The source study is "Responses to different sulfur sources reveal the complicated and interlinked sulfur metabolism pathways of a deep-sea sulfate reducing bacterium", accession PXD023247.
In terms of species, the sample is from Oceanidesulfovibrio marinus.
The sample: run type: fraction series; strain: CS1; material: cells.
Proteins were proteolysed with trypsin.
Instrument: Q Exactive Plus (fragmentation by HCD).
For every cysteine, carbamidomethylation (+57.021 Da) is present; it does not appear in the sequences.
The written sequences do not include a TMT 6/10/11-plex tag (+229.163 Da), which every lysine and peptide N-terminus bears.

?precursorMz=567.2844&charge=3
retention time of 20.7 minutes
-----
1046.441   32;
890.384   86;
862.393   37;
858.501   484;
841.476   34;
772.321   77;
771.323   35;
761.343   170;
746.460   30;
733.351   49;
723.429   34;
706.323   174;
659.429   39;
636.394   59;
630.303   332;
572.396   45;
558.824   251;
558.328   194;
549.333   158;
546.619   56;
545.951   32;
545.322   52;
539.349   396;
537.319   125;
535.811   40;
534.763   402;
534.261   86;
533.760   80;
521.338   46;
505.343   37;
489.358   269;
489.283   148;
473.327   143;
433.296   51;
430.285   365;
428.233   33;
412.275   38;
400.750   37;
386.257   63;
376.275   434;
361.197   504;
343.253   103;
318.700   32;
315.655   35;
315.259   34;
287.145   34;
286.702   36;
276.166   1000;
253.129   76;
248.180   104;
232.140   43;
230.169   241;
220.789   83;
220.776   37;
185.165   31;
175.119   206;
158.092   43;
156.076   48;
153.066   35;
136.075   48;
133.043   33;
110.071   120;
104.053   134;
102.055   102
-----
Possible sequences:
#1 DGGGGGMESSM(+15.99)LK [99%]
Modifications: oxidation on M11
Elemental formula: C63[13C]8H120N16[15N]2O25S2
Explained intensity: 26%
Peak annotations: 102.06: E immonium; 104.05: M immonium; 230.17: tag ion; 286.70: y3-CH4SO(2+); 318.70: y3(2+); 376.28: y1; 489.36: y2; 545.95: precursor-CH4SO(3+); 572.40: y3-CH4SO; 630.30: b6; 636.39: y3; 659.43: y4-CH4SO; 723.43: y4; 733.35: a7; 746.46: y5-CH4SO; 761.34: b7; 862.39: a8; 890.38: b8; 1046.44: b10-H2O